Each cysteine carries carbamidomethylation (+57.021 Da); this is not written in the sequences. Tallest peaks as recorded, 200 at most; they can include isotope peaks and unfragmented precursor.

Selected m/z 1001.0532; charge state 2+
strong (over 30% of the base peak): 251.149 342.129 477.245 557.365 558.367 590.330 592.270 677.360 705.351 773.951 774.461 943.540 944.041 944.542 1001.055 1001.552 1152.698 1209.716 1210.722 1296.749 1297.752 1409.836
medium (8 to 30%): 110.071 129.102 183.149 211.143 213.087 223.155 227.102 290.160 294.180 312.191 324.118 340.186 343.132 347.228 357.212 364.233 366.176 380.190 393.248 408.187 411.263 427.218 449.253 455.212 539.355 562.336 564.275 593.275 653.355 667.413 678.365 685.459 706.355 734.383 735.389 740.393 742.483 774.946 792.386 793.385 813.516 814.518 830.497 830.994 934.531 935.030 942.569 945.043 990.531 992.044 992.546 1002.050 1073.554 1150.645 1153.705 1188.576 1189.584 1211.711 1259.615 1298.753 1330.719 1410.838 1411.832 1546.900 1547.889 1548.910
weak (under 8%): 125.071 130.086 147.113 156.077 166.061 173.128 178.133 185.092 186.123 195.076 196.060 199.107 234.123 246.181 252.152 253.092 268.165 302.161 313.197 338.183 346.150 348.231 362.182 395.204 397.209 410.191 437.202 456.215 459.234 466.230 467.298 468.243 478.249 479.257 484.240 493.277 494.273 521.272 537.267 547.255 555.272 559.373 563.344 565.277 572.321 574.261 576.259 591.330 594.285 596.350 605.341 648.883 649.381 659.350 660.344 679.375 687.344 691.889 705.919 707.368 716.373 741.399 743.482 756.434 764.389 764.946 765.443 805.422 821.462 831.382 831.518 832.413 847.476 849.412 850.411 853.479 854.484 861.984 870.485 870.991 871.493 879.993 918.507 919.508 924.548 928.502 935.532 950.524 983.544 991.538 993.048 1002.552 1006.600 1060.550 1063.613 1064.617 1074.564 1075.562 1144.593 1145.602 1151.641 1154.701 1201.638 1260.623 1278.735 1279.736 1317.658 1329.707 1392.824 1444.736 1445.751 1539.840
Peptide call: DPEIHLSGPLEAGKPITVK
Reliability: confident
Other possibilities: nothing close
Mods: none | Elemental formula: C90H149N23O28 | Calculated monoisotopic mass: 2000.0942 Da | Bonds covered: 16 of 18 | Protein's organism: Homo sapiens | Residues whose order the peaks leave open: P9-L10, P15-I16
Ions assigned:
147.113 y1
246.181 y2
347.228 y3
557.365 y5
685.459 y6
742.483 y7
813.516 y8
942.569 y9
1152.698 y11
1209.716 y12
1296.749 y13
648.883 y13++
1409.836 y14
1546.900 y15
773.951 y15++
830.497 y16++
943.540 y18++
213.087 b2
342.129 b3
455.212 b4
592.270 b5
705.351 b6
792.386 b7
849.412 b8
1188.576 b11
1259.615 b12
1444.736 b14
129.102 y1-H2O
130.086 y1-NH3
539.355 y5-H2O
924.548 y9-H2O
1278.735 y13-H2O
764.946 y15-H2O++
934.531 y18-H2O++
195.076 b2-H2O
324.118 b3-H2O
437.202 b4-H2O
574.261 b5-H2O
687.344 b6-H2O
521.272 b10-H2O++
185.092 a2
427.218 a4
564.275 a5
677.360 a6
764.389 a7
992.044 precursor-H2O++
1001.055 precursor++
183.149 internal PL-CO
186.123 internal GK
199.107 internal PE-CO
211.143 internal PL
223.155 internal IH-CO
227.102 internal PE
251.149 internal IH
268.165 internal GPL
294.180 internal PIT-H2O
312.191 internal PIT
338.183 internal HLS
340.186 internal PEI
362.182 internal EIH-H2O
364.233 internal IHL
380.190 internal EIH
395.204 internal HLSG
397.209 internal GPLE
468.243 internal PLEAG
477.245 internal PEIH
493.277 internal EIHL
590.330 internal PEIHL
110.071 H immonium
252.152 internal IH 13C
313.197 internal PIT 13C
343.132 b3 13C
348.231 y3 13C
456.215 b4 13C
478.249 internal PEIH 13C
479.257 internal PEIH 13C2
558.367 y5 13C
559.373 y5 13C2
565.277 a5 13C
591.330 internal PEIHL 13C
593.275 b5 13C
649.381 y13++ 13C
678.365 a6 13C
706.355 b6 13C
743.482 y7 13C
765.443 y15-H2O++ 13C
793.385 b7 13C
814.518 y8 13C
830.994 y16++ 13C
850.411 b8 13C
935.030 y18-H2O++ 13C
935.532 y18-H2O++ 13C2
944.041 y18++ 13C
944.542 y18++ 13C2
945.043 y18++ 13C3
992.546 precursor-H2O++ 13C
993.048 precursor-H2O++ 13C2
1001.552 precursor++ 13C
1002.050 precursor++ 13C2
1002.552 precursor++ 13C3
1153.705 y11 13C
1154.701 y11 13C2
1189.584 b11 13C
1210.722 y12 13C
1260.623 b12 13C
1279.736 y13-H2O 13C
1297.752 y13 13C
1298.753 y13 13C2
1410.838 y14 13C
1411.832 y14 13C2
1445.751 b14 13C

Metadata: The sample originates from Homo sapiens. The peptides come from proteins digested with trypsin. Fragmentation was carried out by HCD.